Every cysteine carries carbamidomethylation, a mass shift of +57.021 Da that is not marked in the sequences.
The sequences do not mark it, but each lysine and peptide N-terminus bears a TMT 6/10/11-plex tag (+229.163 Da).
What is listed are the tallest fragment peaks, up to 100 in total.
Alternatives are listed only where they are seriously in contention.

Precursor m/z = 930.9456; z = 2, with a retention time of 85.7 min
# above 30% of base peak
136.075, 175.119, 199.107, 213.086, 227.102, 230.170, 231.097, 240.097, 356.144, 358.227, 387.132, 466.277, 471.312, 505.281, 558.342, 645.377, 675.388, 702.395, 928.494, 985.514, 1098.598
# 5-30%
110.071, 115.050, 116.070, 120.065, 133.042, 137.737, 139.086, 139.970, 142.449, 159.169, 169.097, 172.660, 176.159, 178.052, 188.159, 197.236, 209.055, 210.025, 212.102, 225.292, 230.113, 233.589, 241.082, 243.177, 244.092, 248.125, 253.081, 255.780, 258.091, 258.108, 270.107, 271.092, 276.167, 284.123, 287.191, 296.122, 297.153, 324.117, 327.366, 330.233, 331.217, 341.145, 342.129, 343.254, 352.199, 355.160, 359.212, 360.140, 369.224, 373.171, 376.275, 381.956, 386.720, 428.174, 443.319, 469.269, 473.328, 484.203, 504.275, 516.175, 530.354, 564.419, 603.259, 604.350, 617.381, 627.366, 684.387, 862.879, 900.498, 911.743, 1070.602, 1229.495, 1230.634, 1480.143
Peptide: GALSSGPEGLCPEEQT 0.99
PTMs: only the fixed ones
Chemical formula: C74[13C]4H126N19[15N]O30S
Calculated mass: 1859.8774 Da
Precursor mass error: -0.4 ppm
Explained intensity: 48%
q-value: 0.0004
Protein: DCN1-like protein 3 (DCUN1D3, Q8IWE4)
Protein positions: 289-304
Organism: Homo sapiens
Neutral mass: 1859.877 Da
Order not shown by the fragments: P7-E8, P12-E14
Ions assigned: 230.170 = intact tag | 985.514 = b9 | 702.395 = b6 | 358.227 = b2 | 356.144 = PEE internal | 471.312 = b3 | 645.377 = b5 | 558.342 = b4 | 928.494 = b8 | 231.097 = y2-NH3 | 1098.598 = b10 | 387.132 = CPE internal | 484.203 = PEEQ internal | 230.113 = y2-H2O | 330.233 = a2 | 617.381 = a5 | 133.042 = imm(C(cam)) | 900.498 = a8 | 516.175 = CPEE internal | 284.123 = GPE internal | 1070.602 = a10 | 443.319 = a3 | 627.366 = b5-H2O | 120.065 = y1 | 341.145 = GPEG internal | 360.140 = y3-NH3 | 287.191 = b1 | 684.387 = b6-H2O | 603.259 = y5 | 248.125 = y2

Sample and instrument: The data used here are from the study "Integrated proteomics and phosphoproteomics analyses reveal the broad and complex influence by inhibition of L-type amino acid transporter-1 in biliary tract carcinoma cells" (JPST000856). Sample: Homo sapiens. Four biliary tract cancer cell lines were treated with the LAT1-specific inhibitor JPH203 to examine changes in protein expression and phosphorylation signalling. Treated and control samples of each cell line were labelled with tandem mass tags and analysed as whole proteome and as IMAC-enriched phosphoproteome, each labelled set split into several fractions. Recorded for this sample: strain: KKU-213; material: biliary tract cancer cells; extract: whole proteome. Proteolytic enzyme: trypsin. Instrument: Q Exactive.